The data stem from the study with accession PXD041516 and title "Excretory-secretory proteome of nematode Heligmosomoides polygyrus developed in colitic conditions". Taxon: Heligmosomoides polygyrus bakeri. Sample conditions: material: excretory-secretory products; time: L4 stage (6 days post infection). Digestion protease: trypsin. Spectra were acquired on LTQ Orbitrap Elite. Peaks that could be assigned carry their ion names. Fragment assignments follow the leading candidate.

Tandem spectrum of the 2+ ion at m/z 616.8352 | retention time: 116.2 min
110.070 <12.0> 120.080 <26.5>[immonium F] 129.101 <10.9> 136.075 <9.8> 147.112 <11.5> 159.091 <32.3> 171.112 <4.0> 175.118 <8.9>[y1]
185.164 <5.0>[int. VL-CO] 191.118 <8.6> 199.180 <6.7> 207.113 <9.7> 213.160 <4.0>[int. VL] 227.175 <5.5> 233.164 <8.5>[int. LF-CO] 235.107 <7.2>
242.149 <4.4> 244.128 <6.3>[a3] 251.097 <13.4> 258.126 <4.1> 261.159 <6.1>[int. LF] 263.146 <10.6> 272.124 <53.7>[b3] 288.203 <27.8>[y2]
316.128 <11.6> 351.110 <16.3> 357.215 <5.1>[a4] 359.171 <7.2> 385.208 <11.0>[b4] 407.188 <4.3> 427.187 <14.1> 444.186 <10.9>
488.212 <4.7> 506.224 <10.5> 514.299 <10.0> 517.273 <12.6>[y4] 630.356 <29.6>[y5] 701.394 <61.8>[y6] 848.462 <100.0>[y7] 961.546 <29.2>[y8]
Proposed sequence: GDVLFAINDLR, 99%
Chemical formula: C55H89N15O17
Error: -0.2 ppm
Explained intensity: 62%
Backbone bonds with an ion: 7 of 10
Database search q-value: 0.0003
From protein: SCP domain-containing protein (HPBE_LOCUS7372, A0A3P7XCT8)
Species: Heligmosomoides polygyrus
Measured neutral mass: 1231.656 Da
Stretches of unproven order: G1-V3, N8-D9